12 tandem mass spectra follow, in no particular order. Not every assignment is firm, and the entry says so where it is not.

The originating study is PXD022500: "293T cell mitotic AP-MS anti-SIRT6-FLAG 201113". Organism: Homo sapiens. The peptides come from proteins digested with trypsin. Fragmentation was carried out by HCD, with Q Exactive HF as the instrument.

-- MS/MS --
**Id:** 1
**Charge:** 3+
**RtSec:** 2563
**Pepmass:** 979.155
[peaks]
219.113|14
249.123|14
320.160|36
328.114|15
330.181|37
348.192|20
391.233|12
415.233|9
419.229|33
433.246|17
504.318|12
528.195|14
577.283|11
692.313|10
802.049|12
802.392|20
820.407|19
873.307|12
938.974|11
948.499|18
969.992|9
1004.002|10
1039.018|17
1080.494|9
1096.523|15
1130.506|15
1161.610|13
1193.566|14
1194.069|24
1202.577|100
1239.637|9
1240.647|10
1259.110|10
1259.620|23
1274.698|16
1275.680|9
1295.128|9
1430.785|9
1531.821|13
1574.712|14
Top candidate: VTFALPDDAETEDTGVLNVKKN[Deamidated]SDEVK
Probability correct: 0.98
Modifications: deamidation on N22
Cleavages seen: 14 of 26
From protein: U3 small nucleolar ribonucleoprotein protein MPP10 (MPHOSPH10, O00566)
Location: 331-357
Annotated peaks: y5 (577.283); y6 (692.313); y7 (820.407); y8 (948.499); y10 (1161.610); y11 (1274.698); y13 (1430.785); y14 (1531.821); y17++ (938.974); y19++ (1039.018); y20++ (1096.523); y22++ (1202.577); y23++ (1259.110); b3 (348.192); b4 (419.229); y7-H2O (802.392); y22-H2O++ (1193.566); y22-NH3++ (1194.069); b3-H2O (330.181); a4 (391.233); FA internal (219.113); TF internal (249.123); TFA internal (320.160); PDD internal (328.114); TFAL internal (433.246); PDDAE internal (528.195); y23++ 13C (1259.620)

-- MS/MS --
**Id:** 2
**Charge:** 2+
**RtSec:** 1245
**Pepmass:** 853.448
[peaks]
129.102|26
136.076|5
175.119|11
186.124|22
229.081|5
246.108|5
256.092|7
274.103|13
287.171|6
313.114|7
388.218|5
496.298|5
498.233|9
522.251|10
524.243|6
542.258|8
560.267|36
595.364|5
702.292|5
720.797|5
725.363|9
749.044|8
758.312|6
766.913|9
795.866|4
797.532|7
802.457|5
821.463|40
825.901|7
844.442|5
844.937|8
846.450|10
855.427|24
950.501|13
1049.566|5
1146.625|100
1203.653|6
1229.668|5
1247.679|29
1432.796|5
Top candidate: [Carbamidomethyl]-DTGKTPVEPEVAIHR
Probability correct: 0.65
Next best: D[Carbamidomethyl]TGKTPVEPEVAIHR - 0.10; something unlisted - 0.25
The fragments leave the site open.
Annotated peaks (first sequence): y1 (175.119); y4 (496.298); y5 (595.364); y7 (821.463); y8 (950.501); y9 (1049.566); y10 (1146.625); y11 (1247.679); y13 (1432.796); b2 (274.103); b5 (560.267); y11-H2O (1229.668); b2-H2O (256.092); b3-H2O (313.114); b5-H2O (542.258); a2 (246.108); precursor-H2O++ (844.442); precursor-NH3++ (844.937); GK internal (186.124); TGK internal (287.171); TGKT internal (388.218)

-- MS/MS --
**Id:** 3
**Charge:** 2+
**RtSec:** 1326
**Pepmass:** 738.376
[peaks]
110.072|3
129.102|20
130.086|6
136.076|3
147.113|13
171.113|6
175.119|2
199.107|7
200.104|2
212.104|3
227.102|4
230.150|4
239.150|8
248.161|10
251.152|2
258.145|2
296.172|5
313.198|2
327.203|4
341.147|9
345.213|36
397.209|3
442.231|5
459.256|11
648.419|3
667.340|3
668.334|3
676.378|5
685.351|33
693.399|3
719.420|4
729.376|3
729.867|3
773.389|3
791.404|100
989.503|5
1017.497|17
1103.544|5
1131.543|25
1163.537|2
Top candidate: [Carbamidomethyl]-VRYSLDPENPTK
Probability correct: 0.70
Next best: something unlisted - 0.30
Annotated peaks: y1 (147.113); y2 (248.161); y3 (345.213); y4 (459.256); y6 (685.351); b2 (313.198); b5 (676.378); b6 (791.404); b8 (1017.497); b9 (1131.543); y1-NH3 (130.086); y2-H2O (230.150); y3-H2O (327.203); y4-NH3 (442.231); y6-H2O (667.340); b2-NH3 (296.172); b6-H2O (773.389); a1 (129.102); a8 (989.503); a9 (1103.544); precursor-H2O++ (729.376); precursor-NH3++ (729.867); PT-CO internal (171.113); PT internal (199.107); NP internal (212.104); PE internal (227.102); PEN internal (341.147); imm. Y (136.076)

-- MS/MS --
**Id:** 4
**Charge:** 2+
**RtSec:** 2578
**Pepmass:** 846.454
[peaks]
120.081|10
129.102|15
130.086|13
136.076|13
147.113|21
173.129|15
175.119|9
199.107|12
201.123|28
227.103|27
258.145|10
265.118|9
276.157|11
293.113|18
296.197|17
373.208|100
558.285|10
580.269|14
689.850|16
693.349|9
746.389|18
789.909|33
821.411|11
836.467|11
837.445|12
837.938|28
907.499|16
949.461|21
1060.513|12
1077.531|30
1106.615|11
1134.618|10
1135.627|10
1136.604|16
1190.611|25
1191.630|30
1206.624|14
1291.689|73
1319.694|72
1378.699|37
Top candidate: unassigned

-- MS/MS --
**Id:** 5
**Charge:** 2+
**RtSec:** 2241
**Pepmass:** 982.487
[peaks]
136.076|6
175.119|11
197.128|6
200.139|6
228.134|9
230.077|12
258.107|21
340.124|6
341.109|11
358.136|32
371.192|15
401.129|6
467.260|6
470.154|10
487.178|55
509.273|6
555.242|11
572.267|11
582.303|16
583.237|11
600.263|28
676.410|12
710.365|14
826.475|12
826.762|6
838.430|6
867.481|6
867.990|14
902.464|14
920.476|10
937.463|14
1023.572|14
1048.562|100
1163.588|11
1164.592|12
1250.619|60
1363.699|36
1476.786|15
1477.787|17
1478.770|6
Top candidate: NDQELISDPLQQC[Carbamidomethyl]FKK at M+1
Probability correct: 0.99
Modifications: carbamidomethylation on C13
Cleavages seen: 10 of 15
From protein: Activating signal cointegrator 1 (TRIP4, Q15650)
Location: 74-89
Annotated peaks: y4 (582.303); y5 (710.365); y6 (838.430); y8 (1048.562); y9 (1163.588); y10 (1250.619); y11 (1363.699); y12 (1476.786); b2 (230.077); b3 (358.136); b4 (487.178); b5 (600.263); b3-H2O (340.124); b3-NH3 (341.109); b4-NH3 (470.154); b5-NH3 (583.237); a5 (572.267); QE internal (258.107); QEL internal (371.192); PLQQ internal (467.260); y9 13C (1164.592); y12 13C (1477.787)

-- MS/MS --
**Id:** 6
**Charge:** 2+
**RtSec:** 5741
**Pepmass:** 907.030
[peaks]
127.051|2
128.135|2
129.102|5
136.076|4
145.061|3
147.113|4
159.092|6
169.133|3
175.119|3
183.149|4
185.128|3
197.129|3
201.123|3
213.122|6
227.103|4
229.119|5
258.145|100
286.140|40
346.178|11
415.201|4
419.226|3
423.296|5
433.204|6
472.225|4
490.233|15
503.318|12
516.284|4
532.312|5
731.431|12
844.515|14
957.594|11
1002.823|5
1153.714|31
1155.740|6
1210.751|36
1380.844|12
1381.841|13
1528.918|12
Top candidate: [Carbamidomethyl]-DIFGLGPVLLLDATALK
Probability correct: 0.45
Next best: D[Carbamidomethyl]IFGLGPVLLLDATALK - 0.25; something unlisted - 0.30
The fragments leave the site open.
Annotated peaks (first sequence): y1 (147.113); y5 (503.318); y7 (731.431); y8 (844.515); y9 (957.594); y11 (1153.714); y12 (1210.751); y14 (1380.844); b2 (286.140); b3 (433.204); b4 (490.233); y1-H2O (129.102); b3-H2O (415.201); b4-H2O (472.225); a1 (145.061); a2 (258.145); PV-CO internal (169.133); AL internal (185.128); PV internal (197.129); LD-CO internal (201.123); LD internal (229.119); PVLL internal (423.296); y14 13C (1381.841)

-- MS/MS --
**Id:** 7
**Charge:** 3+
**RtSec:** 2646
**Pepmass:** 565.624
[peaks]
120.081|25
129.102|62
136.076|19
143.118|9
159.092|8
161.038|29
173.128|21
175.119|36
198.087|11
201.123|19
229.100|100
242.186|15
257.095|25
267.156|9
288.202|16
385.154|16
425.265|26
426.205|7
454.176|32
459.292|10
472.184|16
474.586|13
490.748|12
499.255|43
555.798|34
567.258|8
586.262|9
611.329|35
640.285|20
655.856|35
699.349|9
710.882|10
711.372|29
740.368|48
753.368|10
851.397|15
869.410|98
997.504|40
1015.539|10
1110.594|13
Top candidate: C[Carbamidomethyl]IQ[Ammonia-loss]SILKEEGEHIR
Probability correct: 0.75
Next best: something unlisted - 0.25
Annotated peaks: y1 (175.119); y2 (288.202); y3 (425.265); y5 (611.329); y6 (740.368); y7 (869.410); y8 (997.504); y8++ (499.255); y9 (1110.594); y9++ (555.798); y11++ (655.856); y12++ (711.372); y12+++ (474.586); b3 (385.154); b4 (472.184); y7-H2O (851.397); y7-H2O++ (426.205); y8-NH3++ (490.748); b4-H2O (454.176); b5-H2O (567.258); SI-CO internal (173.128); SI internal (201.123); LK internal (242.186)

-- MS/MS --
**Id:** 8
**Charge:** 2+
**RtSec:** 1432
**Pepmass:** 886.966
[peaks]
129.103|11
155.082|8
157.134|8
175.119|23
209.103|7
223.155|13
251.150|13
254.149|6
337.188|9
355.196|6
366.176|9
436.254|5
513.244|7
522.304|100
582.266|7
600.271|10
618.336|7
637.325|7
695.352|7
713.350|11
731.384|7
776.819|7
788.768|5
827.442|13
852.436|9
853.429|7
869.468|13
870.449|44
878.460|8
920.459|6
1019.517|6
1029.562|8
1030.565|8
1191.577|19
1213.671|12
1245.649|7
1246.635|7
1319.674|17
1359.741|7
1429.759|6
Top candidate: PGVTVKD[Carbamidomethyl]VNQQEFVR
Probability correct: 0.70
Next best: something unlisted - 0.30
Annotated peaks: y1 (175.119); y7 (920.459); y8 (1019.517); y9 (1191.577); y10 (1319.674); b2 (155.082); b3 (254.149); b4 (355.196); b4-H2O (337.188); b5-H2O (436.254); precursor-NH3++ (878.460)

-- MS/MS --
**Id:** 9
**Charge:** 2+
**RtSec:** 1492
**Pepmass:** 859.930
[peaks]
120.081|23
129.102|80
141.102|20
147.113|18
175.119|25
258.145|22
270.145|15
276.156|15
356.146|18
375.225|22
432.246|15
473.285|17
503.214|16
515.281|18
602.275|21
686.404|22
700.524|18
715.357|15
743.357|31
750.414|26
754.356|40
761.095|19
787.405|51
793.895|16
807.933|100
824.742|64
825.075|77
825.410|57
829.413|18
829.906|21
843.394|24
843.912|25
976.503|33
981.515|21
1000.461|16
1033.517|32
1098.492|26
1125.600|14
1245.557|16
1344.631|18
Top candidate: KVEEAE[Carbamidomethyl]PEEFVVEK
Probability correct: 0.30
Next best: KVE[Carbamidomethyl]EAEPEEFVVEK - 0.20; KVEE[Carbamidomethyl]AEPEEFVVEK - 0.20; something unlisted - 0.30
The fragments leave the site open.
Annotated peaks (first sequence): y1 (147.113); y2 (276.156); y3 (375.225); y6 (750.414); y8 (976.503); b6 (743.357); b9 (1098.492); b10 (1245.557); b11 (1344.631); y1-H2O (129.102); y2-H2O (258.145); a6 (715.357); PEE internal (356.146); PEEF internal (503.214); imm. F (120.081)

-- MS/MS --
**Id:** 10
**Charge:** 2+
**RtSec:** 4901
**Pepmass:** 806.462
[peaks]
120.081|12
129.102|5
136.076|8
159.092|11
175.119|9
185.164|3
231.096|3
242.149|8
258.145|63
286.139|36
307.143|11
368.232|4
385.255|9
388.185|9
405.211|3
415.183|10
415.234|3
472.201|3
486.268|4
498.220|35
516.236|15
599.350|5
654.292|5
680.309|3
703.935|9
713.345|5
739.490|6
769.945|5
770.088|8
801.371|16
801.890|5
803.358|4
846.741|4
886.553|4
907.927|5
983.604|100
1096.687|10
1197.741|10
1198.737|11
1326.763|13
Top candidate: [Carbamidomethyl]-DLETLPFGIALPIR
Probability correct: 0.55
Next best: D[Carbamidomethyl]LETLPFGIALPIR - 0.20; something unlisted - 0.25
The fragments leave the site open.
Annotated peaks (first sequence): y1 (175.119); y3 (385.255); y7 (739.490); y8 (886.553); y9 (983.604); y10 (1096.687); y11 (1197.741); y12 (1326.763); b2 (286.139); b3 (415.183); b4 (516.236); y3-NH3 (368.232); b4-H2O (498.220); a2 (258.145); ET internal (231.096); GIA internal (242.149); LPFG internal (415.234); PFGIA internal (486.268); imm. F (120.081); y11 13C (1198.737)

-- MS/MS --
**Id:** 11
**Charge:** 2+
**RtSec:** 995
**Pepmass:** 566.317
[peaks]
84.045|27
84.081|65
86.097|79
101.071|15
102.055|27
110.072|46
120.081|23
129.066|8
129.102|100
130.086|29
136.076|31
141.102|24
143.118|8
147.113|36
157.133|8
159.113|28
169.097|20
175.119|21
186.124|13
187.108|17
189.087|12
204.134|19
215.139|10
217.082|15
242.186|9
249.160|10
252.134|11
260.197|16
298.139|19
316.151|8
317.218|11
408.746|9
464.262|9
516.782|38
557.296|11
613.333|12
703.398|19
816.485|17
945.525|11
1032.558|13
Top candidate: VSELKE[Carbamidomethyl]ELK
Probability correct: 0.30
Next best: VSELKEE[Carbamidomethyl]LK - 0.30; VSELK[Carbamidomethyl]EELK - 0.10; something unlisted - 0.30
The fragments leave the site open.
Annotated peaks (first sequence): y1 (147.113); y2 (260.197); y5 (703.398); y6 (816.485); y6++ (408.746); y7 (945.525); y8 (1032.558); y8++ (516.782); b2 (187.108); b3 (316.151); y1-H2O (129.102); y1-NH3 (130.086); y2-H2O (242.186); y4-H2O (557.296); y7-H2O++ (464.262); b2-H2O (169.097); b3-H2O (298.139); a2 (159.113); SE-CO internal (189.087); SE internal (217.082); imm. E-H2O (84.045); imm. K-NH3 (84.081); imm. L/I (86.097); imm. E (102.055)

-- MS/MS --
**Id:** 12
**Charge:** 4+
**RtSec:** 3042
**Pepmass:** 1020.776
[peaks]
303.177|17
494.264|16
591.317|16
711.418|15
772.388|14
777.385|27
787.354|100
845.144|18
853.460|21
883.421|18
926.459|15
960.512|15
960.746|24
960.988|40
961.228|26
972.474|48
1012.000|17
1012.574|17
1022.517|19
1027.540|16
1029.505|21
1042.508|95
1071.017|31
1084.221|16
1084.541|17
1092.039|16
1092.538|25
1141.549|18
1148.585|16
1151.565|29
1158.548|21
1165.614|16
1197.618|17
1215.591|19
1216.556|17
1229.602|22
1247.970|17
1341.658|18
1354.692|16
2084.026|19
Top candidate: [Carbamidomethyl]-LAGPPGPELPVAGEKNEALVPVNSSLQEAWGKPEEEQR
Probability correct: 0.15
Next best: LAGPPGPELPVAGEK[Carbamidomethyl]NEALVPVNSSLQEAWGKPEEEQR - 0.10; something unlisted - 0.75
The fragments leave the site open.
Annotated peaks (first sequence): y2 (303.177); y6 (787.354); y8 (972.474); y9 (1158.548); y10 (1229.602); y18 (2084.026); y18++ (1042.508); y19++ (1092.039); y20++ (1148.585); b24++ (1197.618); y9-NH3 (1141.549); PGPEL internal (494.264); PPGPEL internal (591.317); y19++ 13C (1092.538)